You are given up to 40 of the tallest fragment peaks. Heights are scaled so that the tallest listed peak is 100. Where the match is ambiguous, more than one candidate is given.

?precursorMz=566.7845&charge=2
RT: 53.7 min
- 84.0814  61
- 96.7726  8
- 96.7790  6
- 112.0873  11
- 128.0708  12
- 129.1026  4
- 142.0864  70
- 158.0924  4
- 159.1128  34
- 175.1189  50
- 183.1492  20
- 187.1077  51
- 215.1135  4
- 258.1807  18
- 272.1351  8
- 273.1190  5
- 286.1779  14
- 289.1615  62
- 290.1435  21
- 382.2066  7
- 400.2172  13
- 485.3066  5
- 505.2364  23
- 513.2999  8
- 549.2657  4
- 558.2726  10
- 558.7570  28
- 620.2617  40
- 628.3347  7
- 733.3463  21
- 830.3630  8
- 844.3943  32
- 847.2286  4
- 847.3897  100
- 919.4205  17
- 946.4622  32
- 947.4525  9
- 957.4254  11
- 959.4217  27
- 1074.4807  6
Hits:
1. K(+58.01)VNIDTDNR [0.75]
2. anything else [0.25]
Precursor neutral mass: 1131.554 Da
Fragment matches:
112.0873 → R-NH3 immonium
158.0924 → y1-NH3
159.1128 → a1
175.1189 → y1
258.1807 → a2
272.1351 → y2-NH3
286.1779 → b2
289.1615 → y2
382.2066 → b3-H2O
400.2172 → b3
485.3066 → a4
505.2364 → y4
513.2999 → b4
558.2726 → prec-NH3^2
620.2617 → y5
628.3347 → b5
733.3463 → y6
830.3630 → y7-NH3
844.3943 → b7
847.3897 → y7
946.4622 → y8

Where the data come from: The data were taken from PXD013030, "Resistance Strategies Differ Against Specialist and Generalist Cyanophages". Enzymatic digestion was performed using trypsin. Fragment spectra were generated by HCD and measured on Q Exactive.